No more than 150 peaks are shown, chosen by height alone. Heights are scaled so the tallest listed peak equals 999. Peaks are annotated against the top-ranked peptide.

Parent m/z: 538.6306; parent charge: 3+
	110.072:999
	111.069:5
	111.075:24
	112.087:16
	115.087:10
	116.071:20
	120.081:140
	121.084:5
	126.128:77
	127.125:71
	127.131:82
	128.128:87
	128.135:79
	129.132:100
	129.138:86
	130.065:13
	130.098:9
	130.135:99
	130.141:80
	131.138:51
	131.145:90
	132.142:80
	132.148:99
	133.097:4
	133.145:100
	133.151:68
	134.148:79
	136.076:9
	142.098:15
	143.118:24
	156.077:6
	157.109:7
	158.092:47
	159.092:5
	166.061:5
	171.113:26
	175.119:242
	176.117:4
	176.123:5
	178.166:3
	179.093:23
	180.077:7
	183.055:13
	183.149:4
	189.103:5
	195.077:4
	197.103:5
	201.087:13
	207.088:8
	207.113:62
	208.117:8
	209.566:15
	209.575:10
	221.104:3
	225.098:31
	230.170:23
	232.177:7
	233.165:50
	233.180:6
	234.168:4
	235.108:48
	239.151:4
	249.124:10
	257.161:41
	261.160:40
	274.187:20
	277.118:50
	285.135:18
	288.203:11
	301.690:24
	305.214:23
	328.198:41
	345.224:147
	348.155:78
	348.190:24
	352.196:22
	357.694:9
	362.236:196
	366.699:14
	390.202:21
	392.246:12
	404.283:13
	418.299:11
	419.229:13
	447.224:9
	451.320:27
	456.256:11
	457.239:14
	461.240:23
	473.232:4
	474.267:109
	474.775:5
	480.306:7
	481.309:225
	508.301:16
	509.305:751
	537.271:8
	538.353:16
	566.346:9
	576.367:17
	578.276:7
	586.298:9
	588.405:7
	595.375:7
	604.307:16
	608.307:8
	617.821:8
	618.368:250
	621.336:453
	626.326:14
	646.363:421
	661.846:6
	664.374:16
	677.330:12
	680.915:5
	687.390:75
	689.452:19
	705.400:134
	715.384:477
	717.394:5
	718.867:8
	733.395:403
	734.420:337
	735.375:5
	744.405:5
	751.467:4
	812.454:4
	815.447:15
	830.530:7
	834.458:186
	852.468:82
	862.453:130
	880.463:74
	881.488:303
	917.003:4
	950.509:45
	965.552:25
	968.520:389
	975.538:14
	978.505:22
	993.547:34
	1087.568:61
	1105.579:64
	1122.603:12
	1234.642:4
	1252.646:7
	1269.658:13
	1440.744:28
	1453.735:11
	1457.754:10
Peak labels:
| m/z | ion |
|---|---|
| 175.12 | y1+ |
| 274.19 | y2+ |
| 345.22 | y3+ |
| 474.27 | y4+ |
| 621.34 | y5+ |
| 734.42 | y6+ |
| 881.49 | y7+ |
| 968.52 | y8+ |
| 1105.58 | y9+ |
| 1252.65 | y10+ |
| 362.24 | b1+ |
| 509.31 | b2+ |
| 646.36 | b3+ |
| 733.40 | b4+ |
| 880.46 | b5+ |
| 993.55 | b6+ |
| 1269.66 | b8+ |
| 157.11 | y1-H2O+ |
| 158.09 | y1-NH3+ |
| 257.16 | y2-NH3+ |
| 328.20 | y3-NH3+ |
| 456.26 | y4-H2O+ |
| 457.24 | y4-NH3+ |
| 604.31 | y5-NH3+ |
| 717.39 | y6-NH3+ |
| 950.51 | y8-H2O+ |
| 1087.57 | y9-H2O+ |
| 1234.64 | y10-H2O+ |
| 617.82 | y10-H2O++ |
| 715.38 | b4-H2O+ |
| 862.45 | b5-H2O+ |
| 975.54 | b6-H2O+ |
| 1122.60 | b7-H2O+ |
| 626.33 | b8-H2O++ |
| 661.85 | b9-H2O++ |
| 481.31 | a2+ |
| 618.37 | a3+ |
| 705.40 | a4+ |
| 852.47 | a5+ |
| 965.55 | a6+ |
| 143.12 | internal-AV-CO |
| 171.11 | internal-AV |
| 197.10 | internal-HS-CO |
| 201.09 | internal-EA |
| 207.09 | internal-HS-H2O |
| 207.11 | internal-SF-CO |
| 225.10 | internal-HS |
| 233.17 | internal-FI-CO |
| 235.11 | internal-SF |
| 249.12 | internal-FE-CO |
| 261.16 | internal-FI |
| 277.12 | internal-FE |
| 285.14 | internal-FH |
| 348.16 | internal-FEA |
| 348.19 | internal-SFI |
| 390.20 | internal-IFE |
| 447.22 | internal-FEAV |
| 461.24 | internal-IFEA |
| 537.27 | internal-FIFE |
| 110.07 | imm H |
| 112.09 | imm R-NH3 |
| 120.08 | imm F |
| 305.21 | intact tag |
| 126.13 | reporter |
| 127.13 | reporter |
| 127.13 | reporter |
| 128.13 | reporter |
| 128.14 | reporter |
| 129.13 | reporter |
| 129.14 | reporter |
| 130.14 | reporter |
| 130.14 | reporter |
| 131.14 | reporter |
| 131.15 | reporter |
| 132.14 | reporter |
| 132.15 | reporter |
| 133.15 | reporter |
| 133.15 | reporter |
| 134.15 | reporter |
| 111.08 | imm H isotope |
| 121.08 | imm F isotope |
| 176.12 | y1+ isotope |
| 208.12 | internal-SF-CO isotope |
| 234.17 | internal-FI-CO isotope |
Candidates, best first:
- [TMTpro]-GFHSFIFEAVR (near certain, 99%)
Modified residues: a TMTpro tag on the N-terminus | Explained intensity: 90% | Bond coverage: 10 of 10 | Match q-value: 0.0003 | Protein match: Myotilin isoform X1 (MYOT, A0A9F2NW81) | Neutral mass: 1612.870 Da | Order not fixed by the main ion series: none

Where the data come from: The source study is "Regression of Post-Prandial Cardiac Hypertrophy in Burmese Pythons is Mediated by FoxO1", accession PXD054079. Organism(s): Python bivittatus. Proteolysis was carried out with trypsin. Source instrument: Q Exactive HF-X. The software merged each recognised isotope cluster into one peak at charge 1.